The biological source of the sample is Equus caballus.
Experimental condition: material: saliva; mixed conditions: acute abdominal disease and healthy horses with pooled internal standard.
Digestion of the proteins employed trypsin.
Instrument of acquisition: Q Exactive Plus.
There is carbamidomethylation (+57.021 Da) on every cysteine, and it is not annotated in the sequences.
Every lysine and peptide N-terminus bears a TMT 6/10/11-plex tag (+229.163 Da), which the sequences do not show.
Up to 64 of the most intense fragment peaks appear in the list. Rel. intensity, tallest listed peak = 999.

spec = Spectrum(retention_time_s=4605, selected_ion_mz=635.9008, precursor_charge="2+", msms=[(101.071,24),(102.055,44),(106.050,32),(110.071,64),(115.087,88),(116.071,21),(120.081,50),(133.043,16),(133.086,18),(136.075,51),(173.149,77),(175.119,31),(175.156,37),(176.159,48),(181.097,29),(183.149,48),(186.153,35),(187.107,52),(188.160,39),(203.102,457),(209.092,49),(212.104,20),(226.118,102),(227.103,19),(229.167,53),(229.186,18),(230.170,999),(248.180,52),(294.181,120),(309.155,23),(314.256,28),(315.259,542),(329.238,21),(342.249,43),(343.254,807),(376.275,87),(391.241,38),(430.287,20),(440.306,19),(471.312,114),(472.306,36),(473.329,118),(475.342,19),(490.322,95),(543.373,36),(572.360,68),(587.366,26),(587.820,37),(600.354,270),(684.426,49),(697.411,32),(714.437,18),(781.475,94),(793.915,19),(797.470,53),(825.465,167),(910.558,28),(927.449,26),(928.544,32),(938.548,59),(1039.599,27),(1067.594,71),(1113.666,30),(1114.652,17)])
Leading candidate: IFPPNPK - almost certain
Chemical formula: C56[13C]8H101N11[15N]2O13; Calculated mass: 1269.7851 Da; Error: +1.5 ppm; Intensity explained: 51%; Cleavages seen: 5 of 6; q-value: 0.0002; Precursor neutral mass: 1269.787 Da; Cleavage: one end was not made by the enzyme; Order not shown by the fragments: none
Explained peaks:
* 230.17 = cleaved tag
* 343.25 = b1
* 315.26 = a1
* 473.33 = y2
* 490.32 = b2
* 781.48 = y5
* 376.28 = y1
* 120.08 = immonium F
* 684.43 = b4
* 391.24 = y5 2+
* 472.31 = b2-H2O
* 928.54 = y6
* 309.16 = internal PPN